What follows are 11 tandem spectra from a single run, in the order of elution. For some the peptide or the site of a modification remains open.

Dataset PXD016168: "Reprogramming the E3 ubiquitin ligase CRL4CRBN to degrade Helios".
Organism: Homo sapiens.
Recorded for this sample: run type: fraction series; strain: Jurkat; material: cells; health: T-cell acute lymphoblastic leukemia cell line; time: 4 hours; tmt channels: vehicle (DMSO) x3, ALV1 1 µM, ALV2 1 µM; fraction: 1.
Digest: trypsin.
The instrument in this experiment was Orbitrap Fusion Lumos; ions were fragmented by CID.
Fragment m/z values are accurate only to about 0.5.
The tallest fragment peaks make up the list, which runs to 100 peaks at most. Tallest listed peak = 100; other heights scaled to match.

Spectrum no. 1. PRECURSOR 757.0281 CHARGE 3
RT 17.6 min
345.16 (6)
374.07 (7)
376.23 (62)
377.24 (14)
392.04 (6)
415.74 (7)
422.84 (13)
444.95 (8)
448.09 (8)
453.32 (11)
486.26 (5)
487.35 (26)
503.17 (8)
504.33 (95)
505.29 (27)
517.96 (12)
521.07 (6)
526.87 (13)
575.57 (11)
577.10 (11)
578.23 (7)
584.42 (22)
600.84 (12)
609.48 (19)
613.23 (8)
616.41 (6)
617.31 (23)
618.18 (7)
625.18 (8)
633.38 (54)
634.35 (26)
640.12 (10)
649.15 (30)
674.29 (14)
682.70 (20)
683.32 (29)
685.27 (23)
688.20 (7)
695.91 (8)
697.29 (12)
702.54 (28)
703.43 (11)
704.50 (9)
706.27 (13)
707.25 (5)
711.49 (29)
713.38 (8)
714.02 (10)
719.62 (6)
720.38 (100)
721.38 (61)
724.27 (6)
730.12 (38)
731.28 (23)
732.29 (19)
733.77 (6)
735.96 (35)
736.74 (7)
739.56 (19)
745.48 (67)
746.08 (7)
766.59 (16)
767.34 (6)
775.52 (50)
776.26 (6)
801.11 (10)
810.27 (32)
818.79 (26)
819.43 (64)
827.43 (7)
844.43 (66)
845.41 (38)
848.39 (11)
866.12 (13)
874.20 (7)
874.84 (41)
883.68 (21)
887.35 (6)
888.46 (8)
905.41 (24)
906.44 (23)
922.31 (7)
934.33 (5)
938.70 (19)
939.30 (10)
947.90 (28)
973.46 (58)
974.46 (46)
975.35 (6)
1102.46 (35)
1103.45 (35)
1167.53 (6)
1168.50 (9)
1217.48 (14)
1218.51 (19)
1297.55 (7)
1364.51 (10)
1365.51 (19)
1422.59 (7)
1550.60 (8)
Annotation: 376.23: y1, 504.33: y2, 633.38: y3, 720.38: y4, 848.39: y5, 905.41: y6, 453.32: y6²⁺, 526.87: y7²⁺, 1167.53: y8, 584.42: y8²⁺, 649.15: y9²⁺, 345.16: b1, 617.31: b4, 844.43: b6, 422.84: b6²⁺, 973.46: b7, 1102.46: b8, 1217.48: b9, 609.48: b9²⁺, 1364.51: b10, 682.70: b10²⁺, 711.49: b11²⁺, 775.52: b12²⁺, 818.79: b13²⁺, 883.68: b14²⁺, 947.90: b15²⁺, 486.26: y2-H2O, 616.41: y3-NH3, 888.46: y6-NH3, 487.35: b7²⁺ or y2-NH3, 713.38: b5-H2O or y10²⁺, 377.24: y1 isotope, 505.29: y2 isotope, 618.18: b4 isotope, 634.35: y3 isotope, 721.38: y4 isotope, 845.41: b6 isotope
Top hit: [TMT6plex]-N[Deamidated]SGQNLEEDM[Oxidation]GQSEQK[TMT6plex] (90%); [TMT6plex]-NSGQ[Deamidated]NLEEDM[Oxidation]GQSEQK[TMT6plex] (5%)
Chemical formula: C85[13C]8H151N23[15N]2O38S
Precursor neutral mass: 2268.062 Da
Order not fixed by the main ion series: S2-Q4, N5-L6

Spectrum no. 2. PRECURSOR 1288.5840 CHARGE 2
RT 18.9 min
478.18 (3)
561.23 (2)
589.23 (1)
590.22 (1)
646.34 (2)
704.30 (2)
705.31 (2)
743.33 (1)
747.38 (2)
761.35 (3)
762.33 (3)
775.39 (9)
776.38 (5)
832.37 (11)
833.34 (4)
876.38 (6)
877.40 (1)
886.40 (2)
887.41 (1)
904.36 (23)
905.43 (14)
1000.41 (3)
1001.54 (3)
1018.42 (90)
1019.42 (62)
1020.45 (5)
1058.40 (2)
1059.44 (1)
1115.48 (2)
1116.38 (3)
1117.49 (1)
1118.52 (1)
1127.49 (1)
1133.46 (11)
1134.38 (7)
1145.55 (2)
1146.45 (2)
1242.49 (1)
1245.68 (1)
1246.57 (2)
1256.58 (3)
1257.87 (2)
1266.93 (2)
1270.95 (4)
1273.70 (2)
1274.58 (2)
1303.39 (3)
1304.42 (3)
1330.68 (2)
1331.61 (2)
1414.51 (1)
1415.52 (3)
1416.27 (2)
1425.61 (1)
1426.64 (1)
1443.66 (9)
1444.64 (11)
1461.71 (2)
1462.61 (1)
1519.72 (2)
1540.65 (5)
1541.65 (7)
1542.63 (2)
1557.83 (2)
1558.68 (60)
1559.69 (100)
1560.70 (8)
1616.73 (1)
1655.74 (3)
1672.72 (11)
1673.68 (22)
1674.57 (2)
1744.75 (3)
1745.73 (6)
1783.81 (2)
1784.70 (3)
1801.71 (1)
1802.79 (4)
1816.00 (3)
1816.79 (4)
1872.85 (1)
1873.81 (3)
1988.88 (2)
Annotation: 478.18: y4, 704.30: y6, 761.35: y7, 832.37: y8, 1018.42: y10, 1133.46: y11, 1246.57: y12, 1672.72: y17, 775.39: b7, 904.36: b8, 1443.66: b14, 1558.68: b15, 1744.75: b17, 1816.00: b18, 1872.85: b19, 1000.41: y10-H2O, 1116.38: y11-NH3, 1655.74: y17-NH3, 1784.70: y18-NH3, 886.40: b8-H2O, 1256.58: b12-NH3, 1540.65: b15-H2O, 1541.65: b15-NH3, 747.38: a7, 876.38: a8, 776.38: b7 isotope, 833.34: y8 isotope, 887.41: b8-H2O isotope, 905.43: b8 isotope, 1019.42: y10 isotope, 1134.38: y11 isotope, 1542.63: b15-NH3 isotope
Top hit: [TMT6plex]-SGGGTGEEPGSQGLN[Deamidated]GEAGPEDSTR (99%)
Chemical formula: C99[13C]4H163N30[15N]O46
Precursor neutral mass: 2575.153 Da
Order not fixed by the main ion series: S1-E7, P9-G13, G16-E17, P20-E21, D22-R25

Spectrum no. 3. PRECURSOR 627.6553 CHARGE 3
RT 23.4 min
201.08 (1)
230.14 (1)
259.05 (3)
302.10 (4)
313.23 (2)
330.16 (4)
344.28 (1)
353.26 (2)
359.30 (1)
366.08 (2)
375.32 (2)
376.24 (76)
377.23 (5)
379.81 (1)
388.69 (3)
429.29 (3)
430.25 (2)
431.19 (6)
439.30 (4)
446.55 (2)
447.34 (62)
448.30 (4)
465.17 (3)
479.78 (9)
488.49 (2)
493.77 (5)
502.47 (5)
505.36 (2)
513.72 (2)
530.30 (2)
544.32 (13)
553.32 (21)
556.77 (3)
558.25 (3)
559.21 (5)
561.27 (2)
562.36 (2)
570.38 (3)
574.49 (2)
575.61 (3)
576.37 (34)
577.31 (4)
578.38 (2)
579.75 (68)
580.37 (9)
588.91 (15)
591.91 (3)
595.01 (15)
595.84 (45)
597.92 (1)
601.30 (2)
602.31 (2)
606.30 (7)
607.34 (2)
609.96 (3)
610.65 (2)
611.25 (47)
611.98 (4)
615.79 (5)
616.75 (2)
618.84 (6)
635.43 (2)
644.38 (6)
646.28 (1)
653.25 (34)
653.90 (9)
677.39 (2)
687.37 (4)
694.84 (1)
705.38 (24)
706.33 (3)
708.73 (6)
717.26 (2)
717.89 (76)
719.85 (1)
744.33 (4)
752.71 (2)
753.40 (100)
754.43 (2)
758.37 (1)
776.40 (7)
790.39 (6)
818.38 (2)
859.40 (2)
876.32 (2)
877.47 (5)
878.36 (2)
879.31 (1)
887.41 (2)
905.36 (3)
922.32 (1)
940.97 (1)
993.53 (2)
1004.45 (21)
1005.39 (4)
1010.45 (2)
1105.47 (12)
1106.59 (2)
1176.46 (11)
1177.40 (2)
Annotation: 376.24: y1, 447.34: y2, 576.37: y3, 705.38: y4, 776.40: y5, 388.69: y5²⁺, 877.47: y6, 439.30: y6²⁺, 790.39: b6, 905.36: b7, 1004.45: b8, 1105.47: b9, 553.32: b9²⁺, 1176.46: b10, 588.91: b10²⁺, 653.25: b11²⁺, 717.89: b12²⁺, 753.40: b13²⁺, 429.29: y2-H2O, 687.37: y4-H2O, 479.78: y7-H2O²⁺, 544.32: b9-H2O²⁺, 579.75: b10-H2O²⁺, 744.33: b13-H2O²⁺, 377.23: y1 isotope, 448.30: y2 isotope, 577.31: y3 isotope, 706.33: y4 isotope, 878.36: y6 isotope, 1005.39: b8 isotope, 1106.59: b9 isotope, 1177.40: b10 isotope
Top hit: [TMT6plex]-EEASGSS[Formyl]VTAEEAK[TMT6plex] (40%); [TMT6plex]-EEASGS[Formyl]SVTAEEAK[TMT6plex] (25%); [TMT6plex]-EEAS[Formyl]GSSVTAEEAK[TMT6plex] (20%)
Precursor neutral mass: 1879.944 Da

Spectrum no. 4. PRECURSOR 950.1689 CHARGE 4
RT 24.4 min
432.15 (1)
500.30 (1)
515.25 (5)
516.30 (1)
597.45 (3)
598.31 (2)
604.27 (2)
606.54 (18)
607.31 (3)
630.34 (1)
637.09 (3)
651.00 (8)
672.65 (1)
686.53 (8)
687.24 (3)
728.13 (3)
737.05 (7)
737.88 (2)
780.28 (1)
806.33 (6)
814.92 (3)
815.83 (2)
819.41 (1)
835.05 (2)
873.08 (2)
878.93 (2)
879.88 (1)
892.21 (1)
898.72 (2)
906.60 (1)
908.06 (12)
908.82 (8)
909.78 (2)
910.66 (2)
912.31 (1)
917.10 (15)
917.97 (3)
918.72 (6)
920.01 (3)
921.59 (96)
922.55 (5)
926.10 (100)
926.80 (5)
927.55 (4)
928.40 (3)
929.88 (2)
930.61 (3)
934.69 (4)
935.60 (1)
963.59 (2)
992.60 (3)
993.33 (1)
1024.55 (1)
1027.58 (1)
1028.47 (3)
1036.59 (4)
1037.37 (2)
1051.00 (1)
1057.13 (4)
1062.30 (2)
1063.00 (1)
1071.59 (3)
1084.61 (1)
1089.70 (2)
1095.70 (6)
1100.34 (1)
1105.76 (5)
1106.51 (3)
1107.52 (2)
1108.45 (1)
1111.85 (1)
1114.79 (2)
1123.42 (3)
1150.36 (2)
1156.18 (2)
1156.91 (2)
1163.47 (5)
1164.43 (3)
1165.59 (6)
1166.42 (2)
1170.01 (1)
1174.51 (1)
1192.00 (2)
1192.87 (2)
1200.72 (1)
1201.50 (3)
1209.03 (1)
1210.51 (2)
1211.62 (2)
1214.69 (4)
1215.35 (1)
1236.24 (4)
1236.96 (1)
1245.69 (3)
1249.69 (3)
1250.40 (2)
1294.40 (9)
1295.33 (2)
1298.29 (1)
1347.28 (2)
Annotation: 927.55: y8, 606.54: y10²⁺, 908.06: y16²⁺, 1036.59: y18²⁺, 1249.69: y22²⁺, 921.59: y25³⁺, 604.27: b4, 1106.51: b10, 651.00: b12²⁺, 1294.40: b24²⁺, 687.24: b5-H2O, 814.92: b16-H3PO4²⁺, 926.10: parent-H3PO4⁴⁺, 928.40: y8 isotope, 1107.52: b10 isotope
Top hit: [TMT6plex]-SDTATGGESAGHATSS[Phospho]QEPSGC[Carbamidomethyl]SDQRPAEDLNIR (60%); [TMT6plex]-SDTATGGESAGHATS[Phospho]SQEPSGC[Carbamidomethyl]SDQRPAEDLNIR (20%); [TMT6plex]-SDTATGGESAGHAT[Phospho]SSQEPSGC[Carbamidomethyl]SDQRPAEDLNIR (10%)
Precursor neutral mass: 3796.646 Da

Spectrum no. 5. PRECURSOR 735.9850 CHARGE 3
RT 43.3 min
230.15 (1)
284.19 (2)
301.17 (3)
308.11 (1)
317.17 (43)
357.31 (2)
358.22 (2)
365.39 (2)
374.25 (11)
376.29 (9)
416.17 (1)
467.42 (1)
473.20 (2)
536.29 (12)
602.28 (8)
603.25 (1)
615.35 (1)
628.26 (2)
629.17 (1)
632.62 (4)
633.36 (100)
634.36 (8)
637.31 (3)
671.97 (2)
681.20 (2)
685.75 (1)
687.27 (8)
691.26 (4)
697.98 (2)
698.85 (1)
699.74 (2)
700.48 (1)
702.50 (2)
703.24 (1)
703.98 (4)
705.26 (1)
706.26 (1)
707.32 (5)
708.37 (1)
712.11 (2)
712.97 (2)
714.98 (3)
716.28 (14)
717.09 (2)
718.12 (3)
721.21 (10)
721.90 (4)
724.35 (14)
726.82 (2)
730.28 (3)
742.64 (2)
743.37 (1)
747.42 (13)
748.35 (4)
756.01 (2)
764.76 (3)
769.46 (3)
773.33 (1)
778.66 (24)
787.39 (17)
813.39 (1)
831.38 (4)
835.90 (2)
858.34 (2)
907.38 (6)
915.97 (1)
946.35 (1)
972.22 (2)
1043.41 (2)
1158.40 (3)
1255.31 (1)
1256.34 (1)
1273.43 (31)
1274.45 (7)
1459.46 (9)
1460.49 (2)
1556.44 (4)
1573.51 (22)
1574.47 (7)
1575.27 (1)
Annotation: 376.29: y1, 536.29: y2, 633.36: y3, 317.17: y3²⁺, 747.42: y4, 374.25: y4²⁺, 473.20: b2, 602.28: b3, 716.28: b4, 831.38: b5, 1043.41: b7, 1158.40: b8, 1273.43: b9, 637.31: b9²⁺, 1459.46: b10, 1573.51: b11, 787.39: b11²⁺, 835.90: b12²⁺, 858.34: y12-H2O²⁺, 628.26: b9-H2O²⁺, 721.21: b10-H2O²⁺, 778.66: b11-H2O²⁺ or b11-NH3²⁺, 603.25: b3 isotope, 634.36: y3 isotope, 717.09: b4 isotope, 748.35: y4 isotope, 1274.45: b9 isotope, 1460.49: b10 isotope, 1574.47: b11 isotope
Top hit: [TMT6plex]-QDENDDD[Dehydrated]DDWNPC[Carbamidomethyl]K[TMT6plex] (50%); [TMT6plex]-QDENDDDD[Dehydrated]DWNPC[Carbamidomethyl]K[TMT6plex] (20%); [TMT6plex]-QDENDDDDD[Dehydrated]WNPC[Carbamidomethyl]K[TMT6plex] (10%); [TMT6plex]-QDENDD[Dehydrated]DDDWNPC[Carbamidomethyl]K[TMT6plex] (10%)
Precursor neutral mass: 2204.933 Da

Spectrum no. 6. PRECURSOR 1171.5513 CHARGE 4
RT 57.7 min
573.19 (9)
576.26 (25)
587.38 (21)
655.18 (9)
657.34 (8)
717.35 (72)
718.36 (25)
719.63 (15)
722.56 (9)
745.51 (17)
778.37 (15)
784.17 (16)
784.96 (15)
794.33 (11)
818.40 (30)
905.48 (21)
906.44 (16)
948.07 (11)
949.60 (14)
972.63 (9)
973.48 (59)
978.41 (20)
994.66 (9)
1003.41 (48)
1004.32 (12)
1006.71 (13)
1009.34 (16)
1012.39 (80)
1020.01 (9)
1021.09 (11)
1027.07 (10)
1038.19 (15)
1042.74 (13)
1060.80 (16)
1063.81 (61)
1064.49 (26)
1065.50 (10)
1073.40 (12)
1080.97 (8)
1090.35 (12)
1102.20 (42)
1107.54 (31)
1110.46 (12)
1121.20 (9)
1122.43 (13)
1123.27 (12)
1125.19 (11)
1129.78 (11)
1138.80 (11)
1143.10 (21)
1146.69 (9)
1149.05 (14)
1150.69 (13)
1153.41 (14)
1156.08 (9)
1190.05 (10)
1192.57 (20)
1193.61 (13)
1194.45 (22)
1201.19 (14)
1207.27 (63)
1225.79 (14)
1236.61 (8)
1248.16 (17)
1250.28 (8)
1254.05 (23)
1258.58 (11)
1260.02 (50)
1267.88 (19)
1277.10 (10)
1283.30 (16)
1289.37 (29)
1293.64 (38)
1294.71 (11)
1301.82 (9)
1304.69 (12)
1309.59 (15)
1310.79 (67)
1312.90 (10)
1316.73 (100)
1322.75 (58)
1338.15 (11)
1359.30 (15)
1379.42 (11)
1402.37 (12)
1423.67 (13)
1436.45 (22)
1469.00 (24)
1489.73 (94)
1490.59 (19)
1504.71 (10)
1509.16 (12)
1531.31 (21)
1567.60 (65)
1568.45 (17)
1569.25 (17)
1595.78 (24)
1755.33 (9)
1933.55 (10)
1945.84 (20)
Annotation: 717.35: y4, 818.40: y5, 905.48: y6, 1192.57: y9, 1338.15: y22²⁺, 1012.39: y25³⁺, 1359.30: b19²⁺, 1423.67: b20²⁺, 1531.31: b22²⁺, 1102.20: b24³⁺, 1207.27: b27³⁺, 1260.02: b29³⁺, 587.38: b1 or b6²⁺, 1063.81: b23³⁺ or y8, 718.36: y4 isotope, 1193.61: y9 isotope
Top hit: [TMT6plex]-K[TMT6plex]DDENIPM[Oxidation]ETEETHLEETTESQQNGEEGTSTPEDK[TMT6plex] as its M+2 isotope (90%)
Chemical formula: C183[13C]12H309N46[15N]3O81S
Precursor neutral mass: 4682.176 Da (M+2 peak)
Order not fixed by the main ion series: K1-T10, E11-T13, H14-T19, S21-Q22, Q23-N24, G25-E26, G28-T29, P32-K35

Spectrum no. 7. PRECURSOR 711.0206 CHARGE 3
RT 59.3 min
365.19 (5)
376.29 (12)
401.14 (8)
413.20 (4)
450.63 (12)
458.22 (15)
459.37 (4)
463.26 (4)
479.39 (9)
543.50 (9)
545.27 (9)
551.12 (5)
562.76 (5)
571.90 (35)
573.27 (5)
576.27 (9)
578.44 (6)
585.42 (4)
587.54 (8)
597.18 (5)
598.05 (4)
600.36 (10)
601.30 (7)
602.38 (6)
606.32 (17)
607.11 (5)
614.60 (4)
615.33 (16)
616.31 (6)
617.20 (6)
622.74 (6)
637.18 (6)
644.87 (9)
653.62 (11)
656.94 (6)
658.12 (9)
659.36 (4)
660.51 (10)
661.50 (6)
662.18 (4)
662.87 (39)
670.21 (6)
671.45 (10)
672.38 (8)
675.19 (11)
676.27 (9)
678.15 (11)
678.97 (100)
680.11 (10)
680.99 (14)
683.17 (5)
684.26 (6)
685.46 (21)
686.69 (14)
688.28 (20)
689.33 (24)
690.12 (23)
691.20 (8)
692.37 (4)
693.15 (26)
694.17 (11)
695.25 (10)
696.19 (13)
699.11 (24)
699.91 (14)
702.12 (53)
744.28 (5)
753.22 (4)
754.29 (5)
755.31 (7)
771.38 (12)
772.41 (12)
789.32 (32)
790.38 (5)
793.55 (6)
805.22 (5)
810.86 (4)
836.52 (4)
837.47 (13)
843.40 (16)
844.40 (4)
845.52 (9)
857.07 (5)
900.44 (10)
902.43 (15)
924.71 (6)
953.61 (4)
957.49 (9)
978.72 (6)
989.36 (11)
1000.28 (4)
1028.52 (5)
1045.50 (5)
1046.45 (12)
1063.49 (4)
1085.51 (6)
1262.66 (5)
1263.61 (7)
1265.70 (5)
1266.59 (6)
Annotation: 401.14: y3, 458.22: y4, 573.27: y5, 688.28: y6, 789.32: y7, 902.43: y8, 989.36: y9, 1046.45: y10, 644.87: y13²⁺, 685.46: b4, 772.41: b5, 843.40: b6, 900.44: b7, 957.49: b8, 1085.51: b9, 543.50: b9²⁺, 571.90: b10²⁺, 615.33: b11²⁺, 837.47: b15²⁺, 606.32: b11-H2O²⁺, 662.87: b12-H2O²⁺, 459.37: y4 isotope, 790.38: y7 isotope, 844.40: b6 isotope
Top hit: [TMT6plex]-VQDLSAGGQGSLTDS[Formyl]GPER (80%); [TMT6plex]-VQDLSAGGQGSLT[Formyl]DSGPER (5%)
Precursor neutral mass: 2130.040 Da

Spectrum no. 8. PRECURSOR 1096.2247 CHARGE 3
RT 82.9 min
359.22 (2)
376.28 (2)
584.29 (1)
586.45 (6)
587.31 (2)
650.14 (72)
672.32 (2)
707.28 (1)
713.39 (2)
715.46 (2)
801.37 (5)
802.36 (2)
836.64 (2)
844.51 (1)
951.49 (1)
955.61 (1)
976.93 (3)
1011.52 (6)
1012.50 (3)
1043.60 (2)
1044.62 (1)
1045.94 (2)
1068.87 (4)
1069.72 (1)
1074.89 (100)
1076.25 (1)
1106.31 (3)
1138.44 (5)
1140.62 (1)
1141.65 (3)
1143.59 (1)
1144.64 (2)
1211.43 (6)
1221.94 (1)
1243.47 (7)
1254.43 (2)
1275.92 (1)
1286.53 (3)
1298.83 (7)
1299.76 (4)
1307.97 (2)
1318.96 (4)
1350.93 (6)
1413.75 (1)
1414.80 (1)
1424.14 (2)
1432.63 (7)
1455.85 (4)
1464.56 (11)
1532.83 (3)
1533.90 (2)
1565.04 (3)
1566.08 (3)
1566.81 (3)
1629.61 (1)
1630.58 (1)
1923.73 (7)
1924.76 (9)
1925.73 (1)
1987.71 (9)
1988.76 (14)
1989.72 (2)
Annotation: 376.28: y1, 586.45: y3, 715.46: y4, 844.51: y5, 1298.83: y7, 650.14: y7²⁺, 836.64: y10²⁺, 1243.47: y17²⁺, 1464.56: y21²⁺, 359.22: b1, 672.32: b4, 801.37: b5, 1011.52: b7, 1987.71: b15, 1350.93: b19²⁺, 587.31: y3 isotope, 802.36: b5 isotope, 1012.50: b7 isotope, 1299.76: y7 isotope
Top hit: [TMT6plex]-EPSEEPLPM[Oxidation]ETEEEDPK[TMT6plex]EEPIK[TMT6plex] as its M+1 isotope (99%)
Chemical formula: C134[13C]12H232N27[15N]3O52S
Precursor neutral mass: 3285.652 Da (M+1 peak)
Order not fixed by the main ion series: P2-E4, P6-L7, P8-E12, E13-D15, P16-K17, P20-I21

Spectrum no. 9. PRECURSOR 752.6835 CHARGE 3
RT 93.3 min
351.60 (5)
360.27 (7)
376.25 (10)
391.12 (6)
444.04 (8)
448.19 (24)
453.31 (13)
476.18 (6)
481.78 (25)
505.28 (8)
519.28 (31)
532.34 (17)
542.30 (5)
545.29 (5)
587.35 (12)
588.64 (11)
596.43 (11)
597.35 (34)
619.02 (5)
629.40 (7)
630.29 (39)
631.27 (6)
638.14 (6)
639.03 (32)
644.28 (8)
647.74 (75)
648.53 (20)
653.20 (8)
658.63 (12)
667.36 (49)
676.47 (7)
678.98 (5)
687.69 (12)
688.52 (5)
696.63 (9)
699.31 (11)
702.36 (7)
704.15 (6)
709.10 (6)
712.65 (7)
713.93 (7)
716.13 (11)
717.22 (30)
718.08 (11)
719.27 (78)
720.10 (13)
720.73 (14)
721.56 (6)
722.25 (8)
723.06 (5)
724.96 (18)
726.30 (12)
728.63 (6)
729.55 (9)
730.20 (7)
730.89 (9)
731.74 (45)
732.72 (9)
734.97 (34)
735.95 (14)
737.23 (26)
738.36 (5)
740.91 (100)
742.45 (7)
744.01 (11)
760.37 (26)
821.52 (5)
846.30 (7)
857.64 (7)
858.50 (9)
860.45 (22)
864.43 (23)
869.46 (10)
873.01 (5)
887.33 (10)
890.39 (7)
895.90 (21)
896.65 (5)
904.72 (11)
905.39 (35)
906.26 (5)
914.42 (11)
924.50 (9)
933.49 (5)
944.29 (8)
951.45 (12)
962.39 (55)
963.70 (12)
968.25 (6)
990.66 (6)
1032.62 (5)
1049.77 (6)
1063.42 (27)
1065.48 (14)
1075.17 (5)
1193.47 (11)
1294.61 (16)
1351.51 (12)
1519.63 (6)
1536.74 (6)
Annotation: 391.12: y3, 448.19: y4, 519.28: y5, 737.23: y6, 905.39: y8, 453.31: y8²⁺, 962.39: y9, 481.78: y9²⁺, 1063.42: y10, 532.34: y10²⁺, 596.43: y11²⁺, 653.20: y12²⁺, 630.29: b4, 717.22: b5, 864.43: b6, 951.45: b7, 1065.48: b8, 1193.47: b9, 597.35: b9²⁺, 1294.61: b10, 647.74: b10²⁺, 1351.51: b11, 676.47: b11²⁺, 724.96: b12²⁺, 1519.63: b13, 760.37: b13²⁺, 869.46: b14²⁺, 719.27: y6-H2O, 887.33: y8-H2O, 587.35: y11-H2O²⁺, 644.28: y12-H2O²⁺, 699.31: b5-H2O, 846.30: b6-H2O, 639.03: b10-H2O²⁺, 667.36: b11-H2O²⁺, 860.45: b14-H2O²⁺, 895.90: b15-H2O²⁺, 924.50: b16-H2O²⁺, 1032.62: b18-H2O²⁺, 631.27: b4 isotope, 718.08: b5 isotope, 720.10: y6-H2O isotope, 738.36: y6 isotope, 906.26: y8 isotope
Top hit: [TMT6plex]-DDGISFSNQTGPAW[Dioxidation]AGSER (90%)
Chemical formula: C92[13C]4H143N26[15N]O36
Precursor neutral mass: 2255.029 Da
Order not fixed by the main ion series: D1-I4, S17-R19

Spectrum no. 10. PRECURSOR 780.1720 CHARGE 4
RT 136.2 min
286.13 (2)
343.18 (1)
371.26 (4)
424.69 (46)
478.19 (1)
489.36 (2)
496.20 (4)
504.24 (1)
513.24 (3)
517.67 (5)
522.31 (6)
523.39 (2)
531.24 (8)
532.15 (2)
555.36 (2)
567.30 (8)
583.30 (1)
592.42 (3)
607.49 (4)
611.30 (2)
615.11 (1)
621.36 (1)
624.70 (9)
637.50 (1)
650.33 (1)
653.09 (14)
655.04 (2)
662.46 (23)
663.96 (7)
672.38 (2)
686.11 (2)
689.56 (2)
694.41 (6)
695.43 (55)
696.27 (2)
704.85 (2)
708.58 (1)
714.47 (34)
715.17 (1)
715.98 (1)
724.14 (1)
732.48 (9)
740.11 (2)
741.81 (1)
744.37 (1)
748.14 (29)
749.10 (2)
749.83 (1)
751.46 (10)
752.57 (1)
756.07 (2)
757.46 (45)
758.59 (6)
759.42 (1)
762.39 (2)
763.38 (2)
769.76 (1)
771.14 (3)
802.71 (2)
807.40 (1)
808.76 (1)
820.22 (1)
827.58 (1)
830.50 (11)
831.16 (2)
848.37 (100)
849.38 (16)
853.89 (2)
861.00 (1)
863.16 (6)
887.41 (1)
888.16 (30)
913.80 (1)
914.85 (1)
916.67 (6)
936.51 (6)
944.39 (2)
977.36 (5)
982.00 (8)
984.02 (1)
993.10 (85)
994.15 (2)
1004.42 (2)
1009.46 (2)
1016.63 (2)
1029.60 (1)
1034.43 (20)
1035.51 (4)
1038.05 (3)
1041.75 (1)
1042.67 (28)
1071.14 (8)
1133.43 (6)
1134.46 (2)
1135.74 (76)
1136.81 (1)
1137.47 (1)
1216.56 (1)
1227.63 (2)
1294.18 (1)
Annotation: 371.26: y3, 531.24: y4, 694.41: y5, 751.46: y6, 848.37: y7, 424.69: y7²⁺, 977.36: y8, 1034.43: y9, 517.67: y9²⁺, 1133.43: y10, 567.30: y10²⁺, 1038.05: y19²⁺, 522.31: b8²⁺, 607.49: b10²⁺, 663.96: b11²⁺, 732.48: b12²⁺, 830.50: b14²⁺, 888.16: b15²⁺, 936.51: b16²⁺, 624.70: b16³⁺, 993.10: b17²⁺, 662.46: b17³⁺, 1042.67: b18²⁺, 695.43: b18³⁺, 1071.14: b19²⁺, 714.47: b19³⁺, 1135.74: b20²⁺, 757.46: b20³⁺, 513.24: y4-H2O, 532.15: y4 isotope, 752.57: y6 isotope, 849.38: y7 isotope, 1035.51: y9 isotope, 1134.46: y10 isotope
Top hit: K[TMT6plex]PDGTTTLGLLHPVDPIVGEPGYC[Carbamidomethyl]PVR (90%); [TMT6plex]-KPDGTTTLGLLHPVDPIVGEPGYC[Carbamidomethyl]PVR (10%)
Chemical formula: C137[13C]4H226N35[15N]O41S
Precursor neutral mass: 3116.659 Da
Order not fixed by the main ion series: K1-L8, G9-L10, P13-V14, P25-R27

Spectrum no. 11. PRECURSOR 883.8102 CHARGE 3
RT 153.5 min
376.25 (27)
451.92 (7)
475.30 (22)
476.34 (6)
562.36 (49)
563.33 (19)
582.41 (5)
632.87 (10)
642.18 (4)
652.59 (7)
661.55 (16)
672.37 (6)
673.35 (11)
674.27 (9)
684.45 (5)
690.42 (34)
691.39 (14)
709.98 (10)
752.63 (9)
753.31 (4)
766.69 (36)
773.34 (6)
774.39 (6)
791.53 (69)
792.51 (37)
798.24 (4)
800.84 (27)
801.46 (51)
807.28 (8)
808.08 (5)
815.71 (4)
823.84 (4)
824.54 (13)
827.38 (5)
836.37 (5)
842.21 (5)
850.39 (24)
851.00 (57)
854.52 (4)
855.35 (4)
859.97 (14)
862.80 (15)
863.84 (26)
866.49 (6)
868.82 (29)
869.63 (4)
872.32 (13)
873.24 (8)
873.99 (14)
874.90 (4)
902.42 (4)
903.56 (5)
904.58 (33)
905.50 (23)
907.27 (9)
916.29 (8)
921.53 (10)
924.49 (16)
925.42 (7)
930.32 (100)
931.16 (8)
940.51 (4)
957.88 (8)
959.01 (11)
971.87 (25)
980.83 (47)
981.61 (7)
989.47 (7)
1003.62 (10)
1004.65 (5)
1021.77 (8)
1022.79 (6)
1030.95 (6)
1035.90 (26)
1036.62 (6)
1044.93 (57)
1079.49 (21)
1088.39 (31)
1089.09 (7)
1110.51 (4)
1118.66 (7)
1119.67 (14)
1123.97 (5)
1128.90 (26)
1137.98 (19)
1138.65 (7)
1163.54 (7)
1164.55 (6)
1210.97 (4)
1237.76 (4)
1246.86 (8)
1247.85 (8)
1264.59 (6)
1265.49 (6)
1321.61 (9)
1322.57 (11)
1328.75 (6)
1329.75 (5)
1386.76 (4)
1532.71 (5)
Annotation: 376.25: y1, 475.30: y2, 562.36: y3, 690.42: y4, 791.53: y5, 904.58: y6, 1003.62: y7, 1118.66: y8, 1328.75: y10, 801.46: y13²⁺, 773.34: b4, 902.42: b5, 1163.54: b7, 582.41: b7²⁺, 1264.59: b8, 632.87: b8²⁺, 1321.61: b9, 661.55: b9²⁺, 709.98: b10²⁺, 766.69: b11²⁺, 823.84: b12²⁺, 930.32: b14²⁺, 980.83: b15²⁺, 1044.93: b16²⁺, 1088.39: b17²⁺, 1137.98: b18²⁺, 672.37: y4-H2O, 673.35: y4-NH3, 1079.49: b17-NH3²⁺ or b17-H2O²⁺, 476.34: y2 isotope, 563.33: y3 isotope, 691.39: y4 isotope, 792.51: y5 isotope, 905.50: y6 isotope, 1004.65: y7 isotope, 1164.55: b7 isotope, 1329.75: y10 isotope
Top hit: [TMT6plex]-REEEEFNTGPLS[Formyl]VLTQSVK[TMT6plex] (90%)
Chemical formula: C110[13C]8H191N27[15N]2O39
Precursor neutral mass: 2648.409 Da
Order not fixed by the main ion series: R1-E4